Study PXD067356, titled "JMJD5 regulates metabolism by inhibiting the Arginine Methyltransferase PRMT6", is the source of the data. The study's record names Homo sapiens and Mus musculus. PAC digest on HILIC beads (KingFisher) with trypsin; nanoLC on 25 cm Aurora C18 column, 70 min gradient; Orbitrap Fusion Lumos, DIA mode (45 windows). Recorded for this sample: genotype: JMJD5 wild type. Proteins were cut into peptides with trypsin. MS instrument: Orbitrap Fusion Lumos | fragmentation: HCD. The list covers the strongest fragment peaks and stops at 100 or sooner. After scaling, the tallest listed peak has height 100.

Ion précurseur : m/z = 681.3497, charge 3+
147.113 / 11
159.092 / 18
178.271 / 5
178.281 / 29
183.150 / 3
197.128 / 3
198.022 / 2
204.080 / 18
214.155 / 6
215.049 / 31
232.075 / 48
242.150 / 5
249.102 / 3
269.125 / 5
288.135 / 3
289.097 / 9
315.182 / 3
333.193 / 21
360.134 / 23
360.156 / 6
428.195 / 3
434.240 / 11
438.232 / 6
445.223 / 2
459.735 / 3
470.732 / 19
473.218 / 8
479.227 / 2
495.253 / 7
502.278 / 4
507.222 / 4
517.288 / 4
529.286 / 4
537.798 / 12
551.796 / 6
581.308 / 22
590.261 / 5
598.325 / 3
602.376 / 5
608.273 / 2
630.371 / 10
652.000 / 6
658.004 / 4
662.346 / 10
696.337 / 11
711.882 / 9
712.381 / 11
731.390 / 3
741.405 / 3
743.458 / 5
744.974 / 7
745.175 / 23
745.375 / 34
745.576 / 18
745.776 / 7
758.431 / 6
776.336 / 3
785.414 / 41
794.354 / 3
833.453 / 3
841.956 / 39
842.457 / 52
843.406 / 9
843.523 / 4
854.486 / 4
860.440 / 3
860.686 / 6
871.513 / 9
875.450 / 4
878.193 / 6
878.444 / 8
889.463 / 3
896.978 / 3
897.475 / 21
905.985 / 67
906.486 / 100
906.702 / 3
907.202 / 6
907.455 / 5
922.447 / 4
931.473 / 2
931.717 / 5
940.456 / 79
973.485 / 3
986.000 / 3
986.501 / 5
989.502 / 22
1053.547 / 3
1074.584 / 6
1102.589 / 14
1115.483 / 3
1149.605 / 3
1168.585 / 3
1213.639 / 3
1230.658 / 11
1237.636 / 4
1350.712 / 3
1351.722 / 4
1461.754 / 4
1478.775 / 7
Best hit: AC(+57.02)QIFVRNLPFDFTWK (0.99)
Molecular formula: C97H140N24O23S
Precursor error: +1.4 ppm
Intensity explained: 68%
Precursor neutral mass: 2041.027 Da
Stretches of unproven order: none
Peak assignments:
| m/z | ion |
|---|---|
| 906.486 | y14++ iso1 |
| 940.456 | y7 |
| 905.985 | y14++ |
| 842.457 | y13++ iso1 |
| 232.075 | b2 |
| 785.414 | y12++ |
| 841.956 | y13++ |
| 360.134 | b3 |
| 581.308 | y4 |
| 989.502 | b8 |
| 897.475 | y14-NH3++ |
| 333.193 | y2 |
| 470.732 | y7++ |
| 204.080 | a2 |
| 159.092 | Imm-W |
| 1102.589 | b9 |
| 712.381 | y11++ iso1 |
| 696.337 | y5 |
| 147.113 | y1 |
| 434.240 | y3 |
| 662.346 | y10++ |
| 289.097 | int. C(+57.02)Q |
| 711.882 | y11++ |
| 843.406 | y6 |
| 473.218 | b4 |
| 495.253 | b8++ |
| 360.156 | int. PFD |
| 438.232 | b7++ |
| 214.155 | int. QI-CO |
| 1074.584 | a9 |
| 551.796 | b9++ |
| 986.501 | y15++ iso1 |
| 242.150 | int. QI |
| 517.288 | int. FVRN |
| 922.447 | y7-H2O |
| 875.450 | b7 |
| 507.222 | int. PFDF |
| 896.978 | y14-H2O++ |
| 986.000 | y15++ |
| 794.354 | int. PFDFTW |
| 288.135 | int. TW |
| 1053.547 | y8 |
| 315.182 | y2-H2O |
| 445.223 | a4 |
| 608.273 | int. PFDFT |